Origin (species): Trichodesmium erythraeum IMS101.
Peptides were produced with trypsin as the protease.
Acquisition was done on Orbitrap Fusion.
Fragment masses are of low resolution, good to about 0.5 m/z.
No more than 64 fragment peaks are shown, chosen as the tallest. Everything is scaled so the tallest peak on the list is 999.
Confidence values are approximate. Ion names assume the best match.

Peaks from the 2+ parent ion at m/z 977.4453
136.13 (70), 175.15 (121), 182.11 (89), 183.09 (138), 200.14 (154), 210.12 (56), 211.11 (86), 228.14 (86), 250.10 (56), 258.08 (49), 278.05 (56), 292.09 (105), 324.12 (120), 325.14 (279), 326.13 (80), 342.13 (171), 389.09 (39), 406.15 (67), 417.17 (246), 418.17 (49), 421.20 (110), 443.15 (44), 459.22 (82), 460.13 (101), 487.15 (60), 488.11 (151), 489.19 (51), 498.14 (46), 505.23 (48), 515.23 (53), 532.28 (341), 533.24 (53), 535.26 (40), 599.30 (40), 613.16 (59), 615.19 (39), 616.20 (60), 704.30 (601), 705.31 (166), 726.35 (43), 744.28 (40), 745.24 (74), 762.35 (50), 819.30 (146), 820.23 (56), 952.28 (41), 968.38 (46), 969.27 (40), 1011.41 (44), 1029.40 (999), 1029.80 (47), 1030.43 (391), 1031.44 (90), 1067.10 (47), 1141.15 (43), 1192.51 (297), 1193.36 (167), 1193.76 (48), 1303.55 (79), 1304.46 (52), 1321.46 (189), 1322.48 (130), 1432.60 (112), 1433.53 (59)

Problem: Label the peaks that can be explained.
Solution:
m/z 175.15: y1 +R
m/z 417.17: y3 +IE
m/z 532.28: y4 +D
m/z 704.30: y6 +GD
m/z 819.30: y7 +D
m/z 1029.40: y9 +PI
m/z 1192.51: y10 +Y
m/z 1321.46: y11 +E
m/z 228.14: b2 +QV
m/z 342.13: b3 +N
m/z 505.23: b4 +Y
m/z 762.35: b6 +QE
m/z 1011.41: y9-H2O
m/z 1303.55: y11-H2O
m/z 1432.60: y12-NH3
m/z 210.12: b2-H2O
m/z 211.11: b2-NH3
m/z 324.12: b3-H2O
m/z 325.14: b3-NH3
m/z 487.15: b4-H2O
m/z 488.11: b4-NH3
m/z 615.19: b5-H2O
m/z 616.20: b5-NH3
m/z 744.28: b6-H2O
m/z 745.24: b6-NH3
m/z 200.14: a2
m/z 968.38: parent-H2O^2
m/z 136.13: immonium Y
m/z 418.17: y3 M+1
m/z 489.19: b4-NH3 M+1
m/z 533.24: y4 M+1
m/z 705.31: y6 M+1
m/z 820.23: y7 M+1
m/z 1193.36: y10 M+1
m/z 1322.48: y11 M+1
m/z 1433.53: y12-NH3 M+1

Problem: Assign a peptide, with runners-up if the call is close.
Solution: QVNYQEYPIDGDDIER
Est. probability: 0.99

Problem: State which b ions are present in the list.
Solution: b2, b3, b4 and b6.

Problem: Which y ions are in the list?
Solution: y1, y3, y4, y6, y7, y9, y10 and y11.